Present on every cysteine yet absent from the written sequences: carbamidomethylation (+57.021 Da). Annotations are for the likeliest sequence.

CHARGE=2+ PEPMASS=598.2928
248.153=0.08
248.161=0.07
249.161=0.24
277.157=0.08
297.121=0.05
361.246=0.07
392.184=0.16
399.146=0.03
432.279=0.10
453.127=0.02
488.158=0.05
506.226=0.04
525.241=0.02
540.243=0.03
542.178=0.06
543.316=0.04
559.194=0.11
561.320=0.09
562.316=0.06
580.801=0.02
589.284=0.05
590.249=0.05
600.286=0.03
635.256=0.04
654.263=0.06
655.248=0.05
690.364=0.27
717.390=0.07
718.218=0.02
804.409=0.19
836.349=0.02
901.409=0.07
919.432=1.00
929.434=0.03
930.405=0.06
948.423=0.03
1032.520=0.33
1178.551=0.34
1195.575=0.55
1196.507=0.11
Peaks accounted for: 248.161 -> y2 | 361.246 -> y3 | 432.279 -> y4 | 561.320 -> y5 | 690.364 -> y6 | 804.409 -> y7 | 919.432 -> y8 | 1032.520 -> y9 | 277.157 -> b2 | 392.184 -> b3 | 506.226 -> b4 | 635.256 -> b5 | 948.423 -> b8 | 543.316 -> y5-H2O | 901.409 -> y8-H2O | 930.405 -> b8-H2O | 249.161 -> a2 | 589.284 -> parent-H2O++ | 488.158 -> internal DNEE
Possible sequences:
1. YLDNEEALTK (very high)
Modifications: none
Precursor mass error: -4.8 ppm
Explained intensity: 62%
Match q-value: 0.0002
From protein: Uncharacterized protein (Amuc_1229, B2URG9)
Protein's organism: Akkermansia muciniphila

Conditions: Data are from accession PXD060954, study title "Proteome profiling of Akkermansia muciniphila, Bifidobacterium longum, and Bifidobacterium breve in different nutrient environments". The sample comes from Akkermansia muciniphila ATCC BAA-835. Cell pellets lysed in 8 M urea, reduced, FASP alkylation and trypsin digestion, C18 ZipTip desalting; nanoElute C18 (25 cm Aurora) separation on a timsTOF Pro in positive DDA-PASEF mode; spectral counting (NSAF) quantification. Conditions of this sample: strain: ATCC BAA-835; treatment: monoculture; medium: BHI base medium; material: cell pellet; time: 24 h. Peptides were produced with trypsin as the protease. MS instrument: timsTOF Pro.